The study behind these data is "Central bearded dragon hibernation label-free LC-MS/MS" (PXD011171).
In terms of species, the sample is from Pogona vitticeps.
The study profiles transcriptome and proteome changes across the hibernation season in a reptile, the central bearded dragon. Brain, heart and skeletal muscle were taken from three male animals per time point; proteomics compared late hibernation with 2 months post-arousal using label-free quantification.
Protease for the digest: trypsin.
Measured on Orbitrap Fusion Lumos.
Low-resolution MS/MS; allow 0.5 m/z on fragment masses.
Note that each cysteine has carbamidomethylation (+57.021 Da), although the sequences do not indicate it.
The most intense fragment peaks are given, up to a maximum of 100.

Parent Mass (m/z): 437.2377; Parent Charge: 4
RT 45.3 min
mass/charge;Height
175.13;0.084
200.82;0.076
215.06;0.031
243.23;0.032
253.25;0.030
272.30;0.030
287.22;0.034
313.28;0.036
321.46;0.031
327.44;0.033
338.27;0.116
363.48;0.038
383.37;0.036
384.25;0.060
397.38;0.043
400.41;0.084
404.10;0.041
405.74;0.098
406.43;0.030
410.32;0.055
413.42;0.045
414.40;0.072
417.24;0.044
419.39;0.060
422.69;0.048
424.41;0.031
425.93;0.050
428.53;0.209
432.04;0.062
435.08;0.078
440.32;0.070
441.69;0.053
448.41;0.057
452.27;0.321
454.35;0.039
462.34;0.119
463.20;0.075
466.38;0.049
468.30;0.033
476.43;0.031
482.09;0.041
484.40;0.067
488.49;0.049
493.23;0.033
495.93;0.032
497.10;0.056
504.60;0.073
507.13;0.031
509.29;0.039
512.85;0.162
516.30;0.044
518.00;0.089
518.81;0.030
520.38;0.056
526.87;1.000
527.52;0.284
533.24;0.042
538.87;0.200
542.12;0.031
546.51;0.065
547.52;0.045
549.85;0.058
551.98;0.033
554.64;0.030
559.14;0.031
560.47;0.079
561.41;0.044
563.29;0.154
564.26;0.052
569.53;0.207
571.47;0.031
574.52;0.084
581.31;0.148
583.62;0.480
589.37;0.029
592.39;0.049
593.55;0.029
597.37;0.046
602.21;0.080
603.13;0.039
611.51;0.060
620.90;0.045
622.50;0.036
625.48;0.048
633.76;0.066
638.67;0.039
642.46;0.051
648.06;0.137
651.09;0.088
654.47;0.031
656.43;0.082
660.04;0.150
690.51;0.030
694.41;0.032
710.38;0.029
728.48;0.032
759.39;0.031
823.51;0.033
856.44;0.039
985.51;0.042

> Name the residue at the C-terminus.
R, that is, arginine.

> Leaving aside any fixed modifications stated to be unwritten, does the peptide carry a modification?
No, there is none to report.

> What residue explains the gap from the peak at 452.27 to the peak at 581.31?
Delta = 129.04; match: glutamate (E) (residue mass 129.04).

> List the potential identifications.
LRGTPERIELENYR
Match confidence: 99%

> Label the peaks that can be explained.
175.13 is y1, 253.25 is b2-NH3, 338.27 is y2, 405.74 is b7^2, 410.32 is b4-H2O, 452.27 is y3, 462.34 is b8^2, 518.00 is b9-H2O^2, 526.87 is b9^2, 563.29 is y4-H2O, 574.52 is b10-H2O^2, 581.31 is y4, 583.62 is b10^2, 648.06 is b11^2, 651.09 is y10-H2O^2, 654.47 is b6, 660.04 is y10^2, 694.41 is y5, 823.51 is y6

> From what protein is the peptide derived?
F-actin-monooxygenase MICAL3 isoform X1 (MICAL3, A0ABM5GE47), residues 1076 to 1089.

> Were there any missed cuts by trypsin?
After R2 and R7; 2 in total.

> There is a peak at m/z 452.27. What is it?
m/z 452.27, ion y3, the last 3 residues (NYR), charge 1+.